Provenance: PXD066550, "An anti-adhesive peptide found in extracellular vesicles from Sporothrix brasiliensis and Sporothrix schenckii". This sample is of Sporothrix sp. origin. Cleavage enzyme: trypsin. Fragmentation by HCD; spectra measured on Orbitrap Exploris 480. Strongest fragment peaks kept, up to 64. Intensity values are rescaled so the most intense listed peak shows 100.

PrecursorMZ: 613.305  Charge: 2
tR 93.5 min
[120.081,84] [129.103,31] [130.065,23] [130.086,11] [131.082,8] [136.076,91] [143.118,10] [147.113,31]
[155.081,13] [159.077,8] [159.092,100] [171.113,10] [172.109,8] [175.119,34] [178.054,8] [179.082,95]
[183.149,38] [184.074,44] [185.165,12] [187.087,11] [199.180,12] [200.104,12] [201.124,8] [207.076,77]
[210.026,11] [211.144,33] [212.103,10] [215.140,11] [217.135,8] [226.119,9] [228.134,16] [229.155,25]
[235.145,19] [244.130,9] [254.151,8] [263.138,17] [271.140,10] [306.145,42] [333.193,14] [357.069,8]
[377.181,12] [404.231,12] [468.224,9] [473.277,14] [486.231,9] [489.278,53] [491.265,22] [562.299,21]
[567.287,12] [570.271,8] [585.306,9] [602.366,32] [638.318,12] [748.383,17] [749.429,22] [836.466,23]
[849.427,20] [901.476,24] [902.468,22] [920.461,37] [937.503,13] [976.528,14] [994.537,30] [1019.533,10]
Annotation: 159.092 is immonium W, 179.082 is a1+, 136.076 is immonium Y, 207.076 is b1+, 306.145 is b2+, 920.461 is y8+, 129.103 is y1-H2O+, 147.113 is y1+, 491.265 is y4+, 562.299 is y5+, 849.427 is y7+, 748.383 is y6+, 333.193 is y2+, 404.231 is y3+, 377.181 is b3+, 130.086 is y1-NH3+, 1019.533 is y9+, 171.113 is int(VA), 143.118 is int(VA-CO), 131.082 is int(AS-CO), 159.077 is int(AS)
Peptide call: (+43.01)-YVATWASAWK (fairly high)
Mods: carbamylation on the N-terminus
Chemical formula: C59H80N14O15
Bond coverage: 9 of 9
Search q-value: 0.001
Residues the ladder does not order: none